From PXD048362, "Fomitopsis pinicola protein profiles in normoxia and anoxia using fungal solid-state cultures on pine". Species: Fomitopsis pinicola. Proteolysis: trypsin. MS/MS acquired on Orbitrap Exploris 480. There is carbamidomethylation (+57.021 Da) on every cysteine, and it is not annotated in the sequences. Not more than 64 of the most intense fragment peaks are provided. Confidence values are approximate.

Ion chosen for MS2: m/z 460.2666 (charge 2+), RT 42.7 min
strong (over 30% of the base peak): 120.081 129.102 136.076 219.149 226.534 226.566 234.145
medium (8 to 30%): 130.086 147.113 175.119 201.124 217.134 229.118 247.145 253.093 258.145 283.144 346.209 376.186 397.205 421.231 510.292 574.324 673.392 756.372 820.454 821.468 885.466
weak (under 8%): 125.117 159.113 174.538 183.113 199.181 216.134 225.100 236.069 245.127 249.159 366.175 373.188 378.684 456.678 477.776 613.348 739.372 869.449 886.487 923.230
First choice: VFVDLAQK [0.99]
Modifications: none
Theoretical neutral mass: 918.5175 Da
Mass error: +1.3 ppm
Backbone bonds with an ion: 5 of 7
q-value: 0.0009
Residues the ladder does not order: D4-L5, A6-Q7
Peaks accounted for: [(120.081, "immonium F"), (129.102, "y1-H2O"), (130.086, "y1-NH3"), (147.113, "y1"), (219.149, "a2"), (247.145, "b2"), (258.145, "y2-NH3"), (346.209, "b3"), (574.324, "b5"), (673.392, "y6"), (820.454, "y7")]
Probably co-isolated: LDHKFDLLYSK (3+), giving b2 229.118, y2 234.145, b3 366.175, y3 397.205, y4 510.292, b6 756.372, b7 869.449, y7 885.466